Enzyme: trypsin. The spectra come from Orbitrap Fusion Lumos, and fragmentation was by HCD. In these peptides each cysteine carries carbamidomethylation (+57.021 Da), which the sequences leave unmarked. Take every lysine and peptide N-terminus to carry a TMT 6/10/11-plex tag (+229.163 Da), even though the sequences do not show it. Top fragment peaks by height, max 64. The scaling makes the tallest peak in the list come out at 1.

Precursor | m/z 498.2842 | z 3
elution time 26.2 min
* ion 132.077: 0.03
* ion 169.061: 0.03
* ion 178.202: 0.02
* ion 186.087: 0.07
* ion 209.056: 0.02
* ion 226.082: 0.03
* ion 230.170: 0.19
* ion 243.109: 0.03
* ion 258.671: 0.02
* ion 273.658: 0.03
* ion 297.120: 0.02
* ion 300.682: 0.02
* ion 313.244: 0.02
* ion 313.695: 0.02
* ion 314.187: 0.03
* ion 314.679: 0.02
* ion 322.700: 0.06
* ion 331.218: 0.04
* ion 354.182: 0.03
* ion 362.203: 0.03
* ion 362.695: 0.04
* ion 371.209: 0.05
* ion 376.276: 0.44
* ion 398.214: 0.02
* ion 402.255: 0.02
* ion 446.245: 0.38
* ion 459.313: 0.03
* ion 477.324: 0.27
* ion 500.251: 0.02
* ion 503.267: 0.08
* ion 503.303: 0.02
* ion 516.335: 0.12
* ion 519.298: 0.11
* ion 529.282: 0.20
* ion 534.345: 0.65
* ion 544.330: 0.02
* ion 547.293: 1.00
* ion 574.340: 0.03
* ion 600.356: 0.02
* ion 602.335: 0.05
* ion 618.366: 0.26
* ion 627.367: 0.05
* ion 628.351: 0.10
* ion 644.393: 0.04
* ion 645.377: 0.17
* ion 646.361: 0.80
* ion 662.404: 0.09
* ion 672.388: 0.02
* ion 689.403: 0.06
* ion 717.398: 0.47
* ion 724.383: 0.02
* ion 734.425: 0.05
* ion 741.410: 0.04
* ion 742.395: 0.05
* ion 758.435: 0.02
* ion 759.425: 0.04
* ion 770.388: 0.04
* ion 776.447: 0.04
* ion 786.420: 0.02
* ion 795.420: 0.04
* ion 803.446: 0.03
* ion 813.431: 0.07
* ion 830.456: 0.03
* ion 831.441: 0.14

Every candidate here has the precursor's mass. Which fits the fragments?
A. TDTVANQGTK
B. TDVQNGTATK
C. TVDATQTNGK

A

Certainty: confident
Peak assignments: b3 (547.293); b4 (646.361); y3 (534.345); b5 (717.398); y1 (376.276); b2 (446.245); y2 (477.324); a4 (618.366); b3-18 (529.282); tag ion (230.170); y4-17 (645.377); b6 (831.441); y3-18 (516.335); a3 (519.298); b4-18 (628.351); y4 (662.404); AN internal (186.087); b6-18 (813.431); y4-18^2 (322.700); a5 (689.403); y5 (776.447); y4-18 (644.393); y5-17 (759.425); b1 (331.218); y6-17 (830.456); a6 (803.446); NQ internal (243.109); y2-18 (459.313); y3-18^2 (258.671); y5-18 (758.435)